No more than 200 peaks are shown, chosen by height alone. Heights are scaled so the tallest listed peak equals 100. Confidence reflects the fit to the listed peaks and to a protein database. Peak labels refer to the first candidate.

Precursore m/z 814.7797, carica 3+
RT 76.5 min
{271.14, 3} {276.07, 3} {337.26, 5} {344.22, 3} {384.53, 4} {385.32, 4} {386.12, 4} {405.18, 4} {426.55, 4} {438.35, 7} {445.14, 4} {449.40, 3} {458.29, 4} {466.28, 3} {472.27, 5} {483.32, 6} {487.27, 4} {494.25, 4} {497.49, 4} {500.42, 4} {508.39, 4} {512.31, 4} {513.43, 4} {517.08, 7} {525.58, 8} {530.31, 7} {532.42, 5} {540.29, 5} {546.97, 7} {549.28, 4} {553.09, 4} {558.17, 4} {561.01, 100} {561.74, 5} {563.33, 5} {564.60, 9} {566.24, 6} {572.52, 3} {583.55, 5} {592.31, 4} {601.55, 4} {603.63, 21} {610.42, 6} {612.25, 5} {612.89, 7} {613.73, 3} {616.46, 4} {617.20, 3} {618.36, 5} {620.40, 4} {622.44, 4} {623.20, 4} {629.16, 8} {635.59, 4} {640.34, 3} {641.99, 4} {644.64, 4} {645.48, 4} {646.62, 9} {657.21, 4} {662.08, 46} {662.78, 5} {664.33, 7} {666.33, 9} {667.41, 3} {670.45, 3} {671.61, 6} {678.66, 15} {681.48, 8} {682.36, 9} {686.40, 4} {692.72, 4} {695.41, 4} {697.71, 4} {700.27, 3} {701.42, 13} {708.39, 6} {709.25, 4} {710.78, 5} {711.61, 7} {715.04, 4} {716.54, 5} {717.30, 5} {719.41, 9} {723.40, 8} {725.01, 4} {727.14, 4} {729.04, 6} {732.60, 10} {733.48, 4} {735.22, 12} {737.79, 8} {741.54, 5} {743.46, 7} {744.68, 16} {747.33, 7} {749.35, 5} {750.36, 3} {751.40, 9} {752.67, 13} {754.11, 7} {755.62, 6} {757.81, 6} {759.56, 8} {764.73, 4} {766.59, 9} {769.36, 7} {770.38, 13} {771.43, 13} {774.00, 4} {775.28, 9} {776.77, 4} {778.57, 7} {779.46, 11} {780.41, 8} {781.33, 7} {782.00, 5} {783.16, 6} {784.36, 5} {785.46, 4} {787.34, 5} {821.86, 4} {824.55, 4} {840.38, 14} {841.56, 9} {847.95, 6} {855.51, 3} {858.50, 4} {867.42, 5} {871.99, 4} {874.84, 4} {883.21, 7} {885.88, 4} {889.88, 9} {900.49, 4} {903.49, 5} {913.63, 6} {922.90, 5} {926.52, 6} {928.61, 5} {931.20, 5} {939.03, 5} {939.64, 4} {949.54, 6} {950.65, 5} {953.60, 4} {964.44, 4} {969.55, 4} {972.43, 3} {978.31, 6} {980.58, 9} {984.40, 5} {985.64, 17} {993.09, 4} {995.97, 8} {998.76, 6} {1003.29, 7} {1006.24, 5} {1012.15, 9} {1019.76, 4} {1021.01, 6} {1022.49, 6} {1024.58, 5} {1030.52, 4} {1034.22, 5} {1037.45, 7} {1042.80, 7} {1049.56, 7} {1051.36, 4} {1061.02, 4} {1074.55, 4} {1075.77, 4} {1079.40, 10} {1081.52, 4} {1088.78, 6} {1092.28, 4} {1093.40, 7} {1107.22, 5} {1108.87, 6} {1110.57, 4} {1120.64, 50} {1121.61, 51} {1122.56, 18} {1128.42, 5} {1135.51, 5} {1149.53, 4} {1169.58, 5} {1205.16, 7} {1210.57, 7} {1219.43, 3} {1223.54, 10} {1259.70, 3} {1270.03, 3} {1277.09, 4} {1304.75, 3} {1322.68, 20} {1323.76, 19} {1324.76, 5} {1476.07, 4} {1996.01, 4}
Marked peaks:
- 276.07: y2+
- 926.52: y7+
- 1120.64: y9+
- 561.01: y9++
- 980.58: y17++
- 483.32: b5+
- 540.29: b6+
- 700.27: b7+
- 1110.57: b11+
- 1223.54: b12+
- 1322.68: b13+
- 662.08: b13++
- 840.38: b16++
- 682.36: b7-H2O+
- 779.46: b8-H2O+
- 701.42: b14-H2O++
- 603.63: b12-H2O++ or y5+
- 1323.76: b13+ isotope
Candidate: NLAALGC[Carbamidomethyl]PVLTLVPPYC[Carbamidomethyl]TLLTR
P(correct): 90%
Mods: carbamidomethylation on C7 and carbamidomethylation on C17 | Calculated monoisotopic mass: 2441.3175 Da | Error: -0.1 ppm | Matched intensity: 25% | Bonds covered: 9 of 21 | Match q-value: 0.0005 | Organism: Trypanosoma cruzi | Neutral mass: 2441.317 Da

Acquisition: Organism: Trypanosoma cruzi Dm28c. Digestion of the proteins employed trypsin. The mass spectrometer was LTQ Orbitrap XL ETD. Fragments were measured at unit resolution, so match them within 0.5 m/z.